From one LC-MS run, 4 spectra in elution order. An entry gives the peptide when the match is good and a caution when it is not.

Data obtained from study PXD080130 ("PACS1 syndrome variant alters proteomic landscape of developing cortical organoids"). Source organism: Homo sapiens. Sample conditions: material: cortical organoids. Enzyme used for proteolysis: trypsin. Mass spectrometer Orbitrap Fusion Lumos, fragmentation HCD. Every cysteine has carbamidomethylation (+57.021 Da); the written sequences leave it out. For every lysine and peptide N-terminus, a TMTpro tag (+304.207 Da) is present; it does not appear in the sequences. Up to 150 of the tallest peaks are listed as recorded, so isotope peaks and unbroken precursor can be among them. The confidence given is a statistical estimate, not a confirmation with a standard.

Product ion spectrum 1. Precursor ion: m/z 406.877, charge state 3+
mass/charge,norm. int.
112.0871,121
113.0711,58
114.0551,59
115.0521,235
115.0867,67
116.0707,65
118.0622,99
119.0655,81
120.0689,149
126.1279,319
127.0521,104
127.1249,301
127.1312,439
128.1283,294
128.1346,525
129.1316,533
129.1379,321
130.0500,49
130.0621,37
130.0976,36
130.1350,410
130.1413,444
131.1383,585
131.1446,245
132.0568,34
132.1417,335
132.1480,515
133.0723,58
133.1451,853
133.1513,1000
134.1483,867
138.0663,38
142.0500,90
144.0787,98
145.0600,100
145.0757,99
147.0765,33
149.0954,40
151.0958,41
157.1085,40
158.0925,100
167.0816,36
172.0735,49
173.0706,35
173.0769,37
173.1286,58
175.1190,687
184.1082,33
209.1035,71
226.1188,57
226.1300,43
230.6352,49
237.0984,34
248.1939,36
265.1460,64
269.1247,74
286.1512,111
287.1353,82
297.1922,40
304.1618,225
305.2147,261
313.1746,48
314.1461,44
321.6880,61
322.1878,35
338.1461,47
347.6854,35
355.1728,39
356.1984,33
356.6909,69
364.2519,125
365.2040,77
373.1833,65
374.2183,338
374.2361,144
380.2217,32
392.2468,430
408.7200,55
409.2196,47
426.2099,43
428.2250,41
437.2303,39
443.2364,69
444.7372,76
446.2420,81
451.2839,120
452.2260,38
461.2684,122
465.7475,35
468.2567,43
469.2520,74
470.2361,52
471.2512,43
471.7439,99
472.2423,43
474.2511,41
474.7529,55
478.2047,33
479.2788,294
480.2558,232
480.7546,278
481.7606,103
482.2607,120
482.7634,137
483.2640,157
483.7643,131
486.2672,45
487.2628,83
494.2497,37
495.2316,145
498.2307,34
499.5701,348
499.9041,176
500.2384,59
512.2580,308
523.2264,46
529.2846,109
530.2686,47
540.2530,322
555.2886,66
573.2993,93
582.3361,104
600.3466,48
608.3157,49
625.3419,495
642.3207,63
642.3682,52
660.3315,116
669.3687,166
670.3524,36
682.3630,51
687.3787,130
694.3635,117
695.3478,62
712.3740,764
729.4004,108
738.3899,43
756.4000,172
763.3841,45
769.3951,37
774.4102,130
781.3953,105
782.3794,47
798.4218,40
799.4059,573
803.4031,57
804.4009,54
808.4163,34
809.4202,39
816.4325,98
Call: SSLS[+79.9663]RER
Confidence in the match: 0.99
Elemental formula: C40[13C]7H85N14[15N]2O19P
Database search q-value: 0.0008
Fragment annotation: reporter (133.1513) | reporter (134.1483) | reporter (133.1451) | y1+ (175.1190) | reporter (131.1383) | reporter (129.1316) | reporter (128.1346) | reporter (132.1480) | reporter (130.1413) | reporter (127.1312) | b1+ (392.2468) | reporter (130.1350) | prec-H3PO4+++ (374.2183) | reporter (132.1417) | reporter (129.1379) | reporter (126.1279) | reporter (127.1249) | reporter (128.1283) | b2+ (479.2788) | intact tag (305.2147) | reporter (131.1446) | y2+ (304.1618) | a1+ (364.2519) | b2-H2O+ (461.2684) | immonium R-NH3 (112.0871) | a2+ (451.2839) | y2-H2O+ (286.1512) | y4-H3PO4+ (529.2846) | y6-H3PO4+ (729.4004) | y1-NH3+ (158.0925) | y2-NH3+ (287.1353) | y6-H3PO4++ (365.2040) | y3-NH3+ (443.2364) | y4-H3PO4++ (265.1460) | y5-H3PO4++ (321.6880) | y5-H3PO4+ (642.3682) | y3++ (230.6352) | y1-H2O+ (157.1085) | y5-H3PO4++ 13C (322.1878)

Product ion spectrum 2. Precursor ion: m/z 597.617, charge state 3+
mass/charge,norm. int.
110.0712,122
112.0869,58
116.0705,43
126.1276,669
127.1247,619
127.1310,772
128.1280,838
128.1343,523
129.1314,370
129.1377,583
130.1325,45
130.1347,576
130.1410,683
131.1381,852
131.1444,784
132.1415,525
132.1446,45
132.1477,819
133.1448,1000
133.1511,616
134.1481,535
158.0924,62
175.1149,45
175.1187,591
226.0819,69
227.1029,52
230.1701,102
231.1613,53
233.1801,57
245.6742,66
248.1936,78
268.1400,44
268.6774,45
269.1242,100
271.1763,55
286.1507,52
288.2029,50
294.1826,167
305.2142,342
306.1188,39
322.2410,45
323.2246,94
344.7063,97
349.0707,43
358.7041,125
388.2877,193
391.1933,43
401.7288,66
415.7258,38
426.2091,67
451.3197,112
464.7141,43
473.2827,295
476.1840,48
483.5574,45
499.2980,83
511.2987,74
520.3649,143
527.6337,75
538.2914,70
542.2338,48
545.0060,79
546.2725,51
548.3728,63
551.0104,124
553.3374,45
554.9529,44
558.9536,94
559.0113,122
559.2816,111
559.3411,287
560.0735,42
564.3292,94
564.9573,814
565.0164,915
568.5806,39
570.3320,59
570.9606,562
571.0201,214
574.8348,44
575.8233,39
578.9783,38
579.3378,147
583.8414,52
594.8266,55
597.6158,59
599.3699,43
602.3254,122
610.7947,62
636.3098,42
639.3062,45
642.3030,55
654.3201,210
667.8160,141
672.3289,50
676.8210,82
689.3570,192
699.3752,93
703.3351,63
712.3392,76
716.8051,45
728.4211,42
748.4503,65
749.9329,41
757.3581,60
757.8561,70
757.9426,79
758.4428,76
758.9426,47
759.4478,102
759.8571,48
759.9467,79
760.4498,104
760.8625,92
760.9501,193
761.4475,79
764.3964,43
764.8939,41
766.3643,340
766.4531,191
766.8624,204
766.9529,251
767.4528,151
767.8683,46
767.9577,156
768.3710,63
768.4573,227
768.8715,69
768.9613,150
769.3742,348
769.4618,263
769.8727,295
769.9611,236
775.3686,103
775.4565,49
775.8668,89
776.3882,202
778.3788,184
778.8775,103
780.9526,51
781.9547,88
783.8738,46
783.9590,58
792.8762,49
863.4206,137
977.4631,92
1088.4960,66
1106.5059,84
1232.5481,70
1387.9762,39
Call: RGS[+79.9663]ENSSSEGGALR
Confidence in the match: 0.99
Elemental formula: C61[13C]7H117N22[15N]2O30P
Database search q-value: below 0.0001
Fragment annotation: reporter (133.1448) | reporter (131.1381) | reporter (128.1280) | reporter (132.1477) | prec-H3PO4+++ (564.9573) | reporter (131.1444) | reporter (127.1310) | reporter (130.1410) | reporter (126.1276) | reporter (127.1247) | reporter (133.1511) | y1+ (175.1187) | reporter (129.1377) | reporter (130.1347) | reporter (134.1481) | reporter (132.1415) | reporter (128.1343) | reporter (129.1314) | intact tag (305.2142) | y5+ (473.2827) | y8+ (776.3882) | y7+ (689.3570) | b3-H3PO4++ (294.1826) | b11-H3PO4++ (667.8160) | y9+ (863.4206) | b4-H3PO4++ (358.7041) | y6+ (602.3254) | y10+ (977.4631) | y11+ (1106.5059) | y13-H3PO4+ (1232.5481) | y11-H2O+ (1088.4960) | b12-H3PO4++ (703.3351) | b9-H3PO4++ (610.7947) | y1-NH3+ (158.0924) | prec+++ (597.6158) | immonium R-NH3 (112.0869) | y2-NH3+ (271.1763) | b1++ (231.1613) | b8-H3PO4++ (546.2725) | y2+ (288.2029) | y7-NH3+ (672.3289) | b10-H3PO4++ (639.3062) | reporter (130.1325) | reporter (132.1446) | b11++ (716.8051) | b5++ (464.7141) | b5-H3PO4++ (415.7258)

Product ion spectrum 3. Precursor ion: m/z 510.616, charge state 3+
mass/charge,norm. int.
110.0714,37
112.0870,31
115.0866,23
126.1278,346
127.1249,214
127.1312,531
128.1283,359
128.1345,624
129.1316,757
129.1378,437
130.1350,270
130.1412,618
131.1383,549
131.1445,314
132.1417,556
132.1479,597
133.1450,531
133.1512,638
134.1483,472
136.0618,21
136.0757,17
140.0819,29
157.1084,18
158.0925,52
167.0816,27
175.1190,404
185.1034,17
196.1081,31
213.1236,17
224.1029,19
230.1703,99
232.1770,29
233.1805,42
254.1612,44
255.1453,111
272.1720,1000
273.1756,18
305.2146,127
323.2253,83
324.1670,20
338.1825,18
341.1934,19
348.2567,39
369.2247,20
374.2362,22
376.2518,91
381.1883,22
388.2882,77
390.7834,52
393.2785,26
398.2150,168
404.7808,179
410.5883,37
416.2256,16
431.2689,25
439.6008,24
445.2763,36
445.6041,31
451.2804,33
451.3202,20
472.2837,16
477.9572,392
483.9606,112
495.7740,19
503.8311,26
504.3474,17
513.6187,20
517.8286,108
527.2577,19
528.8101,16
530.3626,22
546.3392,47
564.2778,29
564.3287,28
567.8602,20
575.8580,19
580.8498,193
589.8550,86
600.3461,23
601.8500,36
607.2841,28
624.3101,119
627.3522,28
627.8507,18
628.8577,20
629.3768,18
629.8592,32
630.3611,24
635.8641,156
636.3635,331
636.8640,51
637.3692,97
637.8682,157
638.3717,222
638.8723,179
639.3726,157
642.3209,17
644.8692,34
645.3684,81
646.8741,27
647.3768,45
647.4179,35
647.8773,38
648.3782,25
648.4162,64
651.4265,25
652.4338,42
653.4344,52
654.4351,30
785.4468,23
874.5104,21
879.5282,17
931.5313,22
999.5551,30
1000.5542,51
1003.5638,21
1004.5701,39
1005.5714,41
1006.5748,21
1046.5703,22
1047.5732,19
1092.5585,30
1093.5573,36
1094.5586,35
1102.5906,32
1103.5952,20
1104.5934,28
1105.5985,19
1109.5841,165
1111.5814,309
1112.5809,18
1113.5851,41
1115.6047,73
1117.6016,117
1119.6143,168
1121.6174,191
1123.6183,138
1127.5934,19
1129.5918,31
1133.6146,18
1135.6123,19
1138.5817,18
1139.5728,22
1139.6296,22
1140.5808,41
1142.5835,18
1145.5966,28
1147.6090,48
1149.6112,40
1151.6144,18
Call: AKPEGS[+79.9663]PR
Confidence in the match: 0.99
Elemental formula: C51[13C]14H111N14[15N]4O21P
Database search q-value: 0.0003
Fragment annotation: y2+ (272.1720) | reporter (129.1316) | reporter (133.1512) | reporter (128.1345) | reporter (130.1412) | reporter (132.1479) | reporter (132.1417) | reporter (131.1383) | reporter (127.1312) | reporter (133.1450) | reporter (134.1483) | reporter (129.1378) | y1+ (175.1190) | prec-H3PO4+++ (477.9572) | reporter (128.1283) | reporter (126.1278) | reporter (131.1445) | reporter (130.1350) | reporter (127.1249) | b6-H3PO4++ (580.8498) | b2++ (404.7808) | y4-H3PO4+ (398.2150) | intact tag (305.2146) | y6-H3PO4+ (624.3101) | y2-NH3+ (255.1453) | b4++ (517.8286) | b1+ (376.2518) | y1-NH3+ (158.0925) | b5++ (546.3392) | y2-H2O+ (254.1612) | a1+ (348.2567) | immonium R-NH3 (112.0870) | y5-H3PO4+ (527.2577) | y3-H3PO4+ (341.1934) | y2+ 13C (273.1756) | b7-H3PO4++ (629.3768) | y1-H2O+ (157.1084) | y7-H3PO4++ (528.8101)

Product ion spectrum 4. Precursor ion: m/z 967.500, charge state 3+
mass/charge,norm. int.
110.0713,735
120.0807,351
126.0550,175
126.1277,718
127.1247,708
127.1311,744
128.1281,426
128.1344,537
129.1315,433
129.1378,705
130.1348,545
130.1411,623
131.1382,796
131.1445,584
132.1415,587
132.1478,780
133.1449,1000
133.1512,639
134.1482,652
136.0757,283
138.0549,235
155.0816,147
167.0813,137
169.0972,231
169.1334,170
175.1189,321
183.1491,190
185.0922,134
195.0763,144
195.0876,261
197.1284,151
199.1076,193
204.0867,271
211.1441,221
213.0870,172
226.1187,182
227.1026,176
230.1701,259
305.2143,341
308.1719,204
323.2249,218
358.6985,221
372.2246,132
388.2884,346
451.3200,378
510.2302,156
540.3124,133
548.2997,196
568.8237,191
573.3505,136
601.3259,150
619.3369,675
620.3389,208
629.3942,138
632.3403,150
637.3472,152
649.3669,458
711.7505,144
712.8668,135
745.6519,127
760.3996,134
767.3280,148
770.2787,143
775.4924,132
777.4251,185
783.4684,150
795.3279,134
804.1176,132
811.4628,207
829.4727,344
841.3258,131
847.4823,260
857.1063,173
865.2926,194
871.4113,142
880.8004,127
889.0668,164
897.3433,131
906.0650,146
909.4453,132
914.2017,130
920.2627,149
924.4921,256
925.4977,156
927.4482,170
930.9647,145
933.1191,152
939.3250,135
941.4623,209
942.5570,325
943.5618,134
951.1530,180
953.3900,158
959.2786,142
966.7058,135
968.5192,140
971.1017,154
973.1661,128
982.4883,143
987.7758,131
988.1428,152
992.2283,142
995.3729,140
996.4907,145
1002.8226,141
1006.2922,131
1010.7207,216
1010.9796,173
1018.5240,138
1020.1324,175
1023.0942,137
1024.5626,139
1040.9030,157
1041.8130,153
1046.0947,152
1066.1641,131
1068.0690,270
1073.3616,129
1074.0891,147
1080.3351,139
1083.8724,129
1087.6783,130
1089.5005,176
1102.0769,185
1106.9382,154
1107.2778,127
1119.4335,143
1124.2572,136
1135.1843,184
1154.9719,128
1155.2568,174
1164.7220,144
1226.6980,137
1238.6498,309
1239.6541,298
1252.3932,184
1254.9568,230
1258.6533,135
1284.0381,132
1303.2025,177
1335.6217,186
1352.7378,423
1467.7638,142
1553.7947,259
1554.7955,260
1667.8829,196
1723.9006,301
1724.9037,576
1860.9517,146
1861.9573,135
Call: SSS[+79.9663]APLIHGLSDLSQVFQPYTLR
Confidence in the match: 0.50
Other contenders: SS[+79.9663]SAPLIHGLSDLSQVFQPYTLR 0.30; S[+79.9663]SSAPLIHGLSDLSQVFQPYTLR 0.15
Fragment annotation (best match): reporter (133.1449) | reporter (131.1382) | reporter (132.1478) | reporter (127.1311) | immonium H (110.0713) | reporter (126.1277) | reporter (127.1247) | reporter (129.1378) | b4-H3PO4+ (619.3369) | reporter (134.1482) | reporter (133.1512) | reporter (130.1411) | reporter (132.1415) | reporter (131.1445) | y15+ 13C (1724.9037) | reporter (130.1348) | reporter (128.1344) | y5+ (649.3669) | reporter (129.1315) | reporter (128.1281) | immonium F (120.0807) | b6-H3PO4+ (829.4727) | intact tag (305.2143) | b7-H3PO4+ (942.5570) | y1+ (175.1189) | y10+ (1238.6498) | y15+ (1723.9006) | y10+ 13C (1239.6541) | immonium Y (136.0757) | y13+ 13C (1554.7955) | y13+ (1553.7947) | y7+ (924.4921) | b4-H3PO4+ 13C (620.3389) | internal IHG (308.1719) | b3-H3PO4+ (548.2997) | b9-H3PO4++ (568.8237) | y6+ (777.4251) | b6+ (927.4482) | y7+ 13C (925.4977) | y5-NH3+ (632.3403) | y16+ (1860.9517) | b15-NH3++ (930.9647) | y16+ 13C (1861.9573) | y6-NH3+ (760.3996) | b7-H3PO4+ 13C (943.5618) | b8-H3PO4++ (540.3124) | b6-H2O+ (909.4453) | y3-NH3+ (372.2246)